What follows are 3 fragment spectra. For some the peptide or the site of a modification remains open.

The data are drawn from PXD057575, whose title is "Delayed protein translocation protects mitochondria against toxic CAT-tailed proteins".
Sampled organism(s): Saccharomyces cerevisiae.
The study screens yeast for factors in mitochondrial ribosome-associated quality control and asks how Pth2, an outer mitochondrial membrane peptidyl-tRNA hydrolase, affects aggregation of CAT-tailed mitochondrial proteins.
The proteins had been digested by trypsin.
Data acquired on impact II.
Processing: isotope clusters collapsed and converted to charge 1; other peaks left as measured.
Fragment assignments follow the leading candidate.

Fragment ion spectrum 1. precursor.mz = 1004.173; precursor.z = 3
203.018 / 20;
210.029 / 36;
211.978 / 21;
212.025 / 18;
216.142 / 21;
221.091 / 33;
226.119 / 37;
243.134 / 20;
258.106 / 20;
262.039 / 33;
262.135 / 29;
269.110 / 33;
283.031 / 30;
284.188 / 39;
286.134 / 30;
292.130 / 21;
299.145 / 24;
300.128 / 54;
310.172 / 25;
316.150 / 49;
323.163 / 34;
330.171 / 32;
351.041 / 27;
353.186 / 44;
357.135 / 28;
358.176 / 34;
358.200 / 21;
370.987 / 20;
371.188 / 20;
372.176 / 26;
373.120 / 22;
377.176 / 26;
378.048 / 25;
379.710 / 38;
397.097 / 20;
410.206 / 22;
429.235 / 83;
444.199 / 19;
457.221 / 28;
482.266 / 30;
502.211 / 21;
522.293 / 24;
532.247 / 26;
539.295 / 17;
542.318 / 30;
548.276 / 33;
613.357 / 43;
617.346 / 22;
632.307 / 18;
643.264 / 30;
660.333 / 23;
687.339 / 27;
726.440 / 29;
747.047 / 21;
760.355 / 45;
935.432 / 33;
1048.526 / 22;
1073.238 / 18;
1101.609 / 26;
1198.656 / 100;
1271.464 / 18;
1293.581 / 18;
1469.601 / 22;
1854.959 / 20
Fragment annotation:
429.235 → b4
316.150 → b3
760.355 → y7
613.357 → b6
548.276 → y5
542.318 → b5
726.440 → b7
Best match: DSLLLALYSPDGILDVYNLSSPDQASSR isolated at M+1 (good)
Intensity explained: 17%

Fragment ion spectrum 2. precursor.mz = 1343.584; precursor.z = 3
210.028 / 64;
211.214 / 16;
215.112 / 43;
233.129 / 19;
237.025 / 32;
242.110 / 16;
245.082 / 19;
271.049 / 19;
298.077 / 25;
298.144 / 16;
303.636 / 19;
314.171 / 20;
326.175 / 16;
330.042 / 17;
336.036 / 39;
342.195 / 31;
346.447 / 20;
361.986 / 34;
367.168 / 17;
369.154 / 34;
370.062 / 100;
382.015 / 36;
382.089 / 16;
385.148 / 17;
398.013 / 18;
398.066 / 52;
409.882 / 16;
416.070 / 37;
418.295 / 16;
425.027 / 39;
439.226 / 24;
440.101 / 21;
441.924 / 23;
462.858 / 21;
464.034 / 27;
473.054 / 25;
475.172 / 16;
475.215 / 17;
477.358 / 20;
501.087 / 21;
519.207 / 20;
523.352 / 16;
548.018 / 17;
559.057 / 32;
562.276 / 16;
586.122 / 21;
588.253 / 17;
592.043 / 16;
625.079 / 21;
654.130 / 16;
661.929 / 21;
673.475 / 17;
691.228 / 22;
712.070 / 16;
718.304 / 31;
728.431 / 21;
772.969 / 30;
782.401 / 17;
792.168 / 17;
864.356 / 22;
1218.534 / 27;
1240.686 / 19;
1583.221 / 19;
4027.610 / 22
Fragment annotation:
864.356 → b7
475.215 → b4
588.253 → b5-H2O
367.168 → y6++
Best match: MTIEMEEPFIWPEEPRPDENSFWDSTTPDNMEK isolated at M+1 (speculative) or MTIEMEEPFIWPEEPRPDEN[Deamidated]SFWDSTTPDNMEK (speculative)
The 1 Da shift has two readings: isotope or deamidation.

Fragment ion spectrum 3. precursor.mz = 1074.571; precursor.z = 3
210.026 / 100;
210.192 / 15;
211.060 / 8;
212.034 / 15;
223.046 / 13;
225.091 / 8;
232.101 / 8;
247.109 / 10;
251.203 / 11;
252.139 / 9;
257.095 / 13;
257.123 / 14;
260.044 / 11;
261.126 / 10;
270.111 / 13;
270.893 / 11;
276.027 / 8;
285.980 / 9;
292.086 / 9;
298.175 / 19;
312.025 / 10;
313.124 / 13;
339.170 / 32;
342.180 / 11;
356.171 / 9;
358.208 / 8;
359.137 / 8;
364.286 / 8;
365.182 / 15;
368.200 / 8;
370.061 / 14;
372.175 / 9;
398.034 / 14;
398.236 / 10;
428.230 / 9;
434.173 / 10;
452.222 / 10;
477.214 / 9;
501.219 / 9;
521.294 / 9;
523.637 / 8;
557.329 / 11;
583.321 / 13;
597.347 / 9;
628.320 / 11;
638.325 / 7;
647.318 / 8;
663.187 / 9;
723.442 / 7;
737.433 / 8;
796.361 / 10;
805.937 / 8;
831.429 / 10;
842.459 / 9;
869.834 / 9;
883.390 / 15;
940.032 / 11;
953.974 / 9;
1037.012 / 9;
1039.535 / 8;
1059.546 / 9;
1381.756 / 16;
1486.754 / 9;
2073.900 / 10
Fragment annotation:
557.329 → b5
831.429 → y7
1059.546 → y9
842.459 → b8
805.937 → b15++
Best match: KDTVIGDLQLDLADLLQN[Deamidated]PVLDNQTAELR (speculative) or KDTVIGDLQLDLADLLQNPVLDNQTAELR isolated at M+1 (speculative) or KDTVIGDLQLDLADLLQ[Deamidated]NPVLDNQTAELR (speculative)
The 1 Da shift has two readings: isotope or deamidation.